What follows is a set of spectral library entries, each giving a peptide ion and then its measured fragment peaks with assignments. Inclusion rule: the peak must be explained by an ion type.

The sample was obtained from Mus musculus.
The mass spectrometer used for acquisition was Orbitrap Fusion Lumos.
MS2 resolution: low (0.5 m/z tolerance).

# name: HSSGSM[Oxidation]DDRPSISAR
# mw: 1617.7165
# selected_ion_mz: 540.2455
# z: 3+
 ProductMz         RA        Ion
    741.55        110     y14 2+
    631.37        151 y6 isotope
    630.35        475         y6
    585.27         98     b6-H2O
    533.31         96         y5
    508.96         85      y9 2+
    451.43        999      y8 2+
    446.27         80         y4
    442.36        230  y8-H2O 2+
    393.66        681      y7 2+
    312.19         77         b3
    267.19        378      y5 2+
    246.17        527         y2
    225.19        393         b2
    197.20        155         a2
    175.18        433         y1
END
ID confidence: confident, 99%

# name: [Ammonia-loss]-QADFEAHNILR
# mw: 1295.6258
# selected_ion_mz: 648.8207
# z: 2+
 ProductMz         RA        Ion
    853.40        214 y7 isotope
    852.46        504         y7
    724.35        335 y6 isotope
    723.41        999         y6
    653.31        282 y5 isotope
    652.33        807         y5
    516.33        235 y4 isotope
    515.34        713         y4
    498.27        176     y4-NH3
    445.13        256         b4
    401.30        240         y3
    362.36        274      y6 2+
    326.69        394      y5 2+
    298.16        376         b3
    288.17        416         y2
    183.16        284         b2
    175.18        727         y1
    157.08        180     y1-H2O
    155.12        222         a2
    120.24        433 immonium F
END
ID confidence: confident, 99%